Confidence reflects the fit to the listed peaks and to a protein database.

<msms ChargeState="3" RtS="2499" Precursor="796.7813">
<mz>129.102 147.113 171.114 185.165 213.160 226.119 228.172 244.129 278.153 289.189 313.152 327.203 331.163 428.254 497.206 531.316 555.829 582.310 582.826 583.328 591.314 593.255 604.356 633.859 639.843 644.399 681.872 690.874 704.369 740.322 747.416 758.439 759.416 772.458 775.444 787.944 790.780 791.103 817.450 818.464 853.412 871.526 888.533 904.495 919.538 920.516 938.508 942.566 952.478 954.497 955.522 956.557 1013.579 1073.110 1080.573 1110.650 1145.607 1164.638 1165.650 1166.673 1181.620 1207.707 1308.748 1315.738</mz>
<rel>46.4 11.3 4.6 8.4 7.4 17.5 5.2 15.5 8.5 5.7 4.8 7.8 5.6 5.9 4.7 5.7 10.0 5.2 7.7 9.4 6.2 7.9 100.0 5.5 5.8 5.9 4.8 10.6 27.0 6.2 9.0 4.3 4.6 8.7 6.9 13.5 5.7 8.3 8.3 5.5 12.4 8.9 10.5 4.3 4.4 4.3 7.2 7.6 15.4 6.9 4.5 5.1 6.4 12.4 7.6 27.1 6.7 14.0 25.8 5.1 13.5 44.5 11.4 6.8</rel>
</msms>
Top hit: DKSFDFIVKTPPAAVQLLEAAK (99%)
Modified residues: none
Monoisotopic mass: 2387.3100 Da
Error: +5.0 ppm
Intensity explained: 68%
Bond coverage: 17 of 21
Protein's organism: Cellulophaga lytica
Order taken from the database: F4-D5, P12-A13, L18-E19
Explained peaks: 604.356 is y12²⁺; 129.102 is y1-H2O; 1207.707 is y12; 1110.650 is y11; 226.119 is b2-H2O; 244.129 is b2; 952.478 is b8; 1181.620 is b10; 1073.110 is y20²⁺; 853.412 is b7; 1308.748 is y13; 147.113 is y1; 555.829 is y11²⁺; 871.526 is y8; 772.458 is y7; 185.165 is int IV-CO; 791.103 is parent-NH3³⁺; 593.255 is b5; 327.203 is int KTP; 942.566 is y9; 1080.573 is b9; 213.160 is int IV; 740.322 is b6; 591.314 is b10²⁺; 644.399 is y6; 639.843 is b11²⁺; 790.780 is parent-H2O³⁺; 289.189 is y3; 531.316 is y5; 331.163 is b3; 228.172 is int VK; 582.310 is b10-H2O²⁺; 313.152 is b3-H2O; 497.206 is int SFDF; 171.114 is int AV; 920.516 is b17-H2O²⁺; 758.439 is y21³⁺

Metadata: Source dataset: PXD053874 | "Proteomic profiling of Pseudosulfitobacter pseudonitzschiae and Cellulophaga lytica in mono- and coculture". The study's record names Cellulophaga lytica and Pseudosulfitobacter pseudonitzschiae. Proteolytic enzyme: trypsin. Fragmentation was carried out by HCD, with Orbitrap Exploris 480 as the instrument.